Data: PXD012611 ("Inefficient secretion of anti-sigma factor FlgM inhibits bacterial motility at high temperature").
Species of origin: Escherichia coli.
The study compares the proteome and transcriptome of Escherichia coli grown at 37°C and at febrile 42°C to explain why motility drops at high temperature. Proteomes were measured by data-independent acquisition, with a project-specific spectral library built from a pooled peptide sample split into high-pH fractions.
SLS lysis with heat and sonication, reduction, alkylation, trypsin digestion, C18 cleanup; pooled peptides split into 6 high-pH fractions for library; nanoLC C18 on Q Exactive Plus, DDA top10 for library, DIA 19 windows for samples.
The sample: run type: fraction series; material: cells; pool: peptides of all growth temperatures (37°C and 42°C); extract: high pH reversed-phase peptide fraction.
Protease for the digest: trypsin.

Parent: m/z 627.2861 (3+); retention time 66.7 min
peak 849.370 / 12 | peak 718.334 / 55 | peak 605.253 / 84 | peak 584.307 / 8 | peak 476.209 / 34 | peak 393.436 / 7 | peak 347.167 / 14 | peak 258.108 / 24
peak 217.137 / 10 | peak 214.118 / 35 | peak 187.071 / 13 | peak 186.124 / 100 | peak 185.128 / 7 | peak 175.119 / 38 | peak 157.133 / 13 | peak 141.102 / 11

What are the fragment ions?
175.119 y(1) | 347.167 y(3) | 476.209 y(4) | 605.253 y(5) | 718.334 y(6) | 849.370 y(7) | 214.118 b(2) | 584.307 b(6) | 186.124 a(2) | 157.133 AI-CO internal | 185.128 AI internal | 187.071 GE internal | 258.108 GEA internal

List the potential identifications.
  NVGEAIADFNMIEEGDR (99%)

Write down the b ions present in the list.
b2 and b6.

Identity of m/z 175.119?
The ion y(1) gives the peak at m/z 175.119; it corresponds to the last residue (R), charge 1+.